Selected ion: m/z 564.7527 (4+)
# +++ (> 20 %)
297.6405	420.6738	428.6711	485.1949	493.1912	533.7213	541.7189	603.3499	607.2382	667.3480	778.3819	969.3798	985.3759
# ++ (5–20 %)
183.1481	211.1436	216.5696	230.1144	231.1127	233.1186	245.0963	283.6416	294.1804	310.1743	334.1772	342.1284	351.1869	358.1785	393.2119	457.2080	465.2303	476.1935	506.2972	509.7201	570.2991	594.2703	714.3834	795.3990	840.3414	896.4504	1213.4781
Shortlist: {"RGHNEMDEPM[+15.9949]FTQPLM[+15.9949]YK": "highly likely, 90%", "RGHNEM[+15.9949]DEPMFTQPLM[+15.9949]YK": "less likely, 5%"}
Formula: C96H146N26O31S3
Monoisotopic mass: 2254.9809 Da
Precursor mass error: +0.3 ppm
Matched intensity: 73%
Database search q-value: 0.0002
Protein: 2-oxoglutarate dehydrogenase-like, mitochondrial (Ogdhl, E9Q7L0)
Neutral mass: 2254.982 Da
Identified fragments (top candidate):
y2	310.1743
y3	457.2080
y4	570.2991
y5	667.3480
y5^2	334.1772
y6	795.3990
y7	896.4504
b3	351.1869
b4	465.2303
b4^2	233.1186
b5	594.2703
b5^2	297.6405
b7	840.3414
b7^2	420.6738
b8	969.3798
b8^2	485.1949
b9^2	533.7213
b10	1213.4781
b10^2	607.2382
y3-CH4SO	393.2119
y4-CH4SO	506.2972
y5-CH4SO	603.3499
y6-NH3	778.3819
b8-H2O^2	476.1935
int. PL-CO	183.1481
int. PL	211.1436
int. TQ	230.1144
int. PM[+15.9949]	245.0963
int. DEP	342.1284
int. PLM[+15.9949]	358.1785

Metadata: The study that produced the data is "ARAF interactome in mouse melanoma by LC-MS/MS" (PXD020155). Sample source (organism): Mus musculus. Sample conditions: strain: NRAS-mutated mouse melanoma cells; material: cultured melanoma cells; medium: HAM F-12 with 10% fetal bovine serum; extract: anti-ARAF immunoprecipitation, on-bead tryptic digest. The peptides come from proteins digested with trypsin. Instrument used: Q Exactive HF-X. Fragmentation used: HCD.